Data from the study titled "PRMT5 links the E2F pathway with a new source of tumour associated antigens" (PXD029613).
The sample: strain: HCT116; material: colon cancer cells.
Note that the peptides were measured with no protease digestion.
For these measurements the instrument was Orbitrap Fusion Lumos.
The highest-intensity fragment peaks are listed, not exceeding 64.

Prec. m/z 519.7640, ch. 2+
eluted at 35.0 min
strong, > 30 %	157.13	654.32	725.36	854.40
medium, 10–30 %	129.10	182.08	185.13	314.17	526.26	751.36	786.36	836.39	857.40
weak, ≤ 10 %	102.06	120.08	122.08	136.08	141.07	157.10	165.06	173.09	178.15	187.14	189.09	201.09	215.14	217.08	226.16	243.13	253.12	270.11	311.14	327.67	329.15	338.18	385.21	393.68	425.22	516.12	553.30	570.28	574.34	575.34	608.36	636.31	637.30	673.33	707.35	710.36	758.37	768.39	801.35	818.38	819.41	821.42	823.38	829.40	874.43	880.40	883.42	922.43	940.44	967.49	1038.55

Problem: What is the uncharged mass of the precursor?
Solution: Taking the proton mass 1.00728 off the m/z and then multiplying by 2 gives 1037.513 Da.

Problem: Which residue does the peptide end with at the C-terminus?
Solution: Tyrosine, i.e. Y.

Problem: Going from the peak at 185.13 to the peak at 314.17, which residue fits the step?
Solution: Gap: 129.04 | Match: glutamate (E) | Residue mass: 129.04

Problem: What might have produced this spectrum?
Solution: ALEAQTSRY
Estimated confidence: confident, 99%
Alternatives: none

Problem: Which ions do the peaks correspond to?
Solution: 854.40 y7, 725.36 y6, 157.13 a2, 654.32 y5, 185.13 b2, 526.26 y4, 836.39 y7-H2O, 314.17 b3, 182.08 y1, 425.22 y3, 637.30 y5-NH3, 967.49 y8, 636.31 y5-H2O, 102.06 E immonium, 243.13 int(LE), 136.08 Y immonium, 189.09 int(TS), 311.14 int(EAQ-H2O), 215.14 int(LE-CO), 173.09 int(EA-CO), 707.35 y6-H2O, 385.21 b4, 338.18 y2, 201.09 int(EA), 327.67 y5^2+, 329.15 int(EAQ)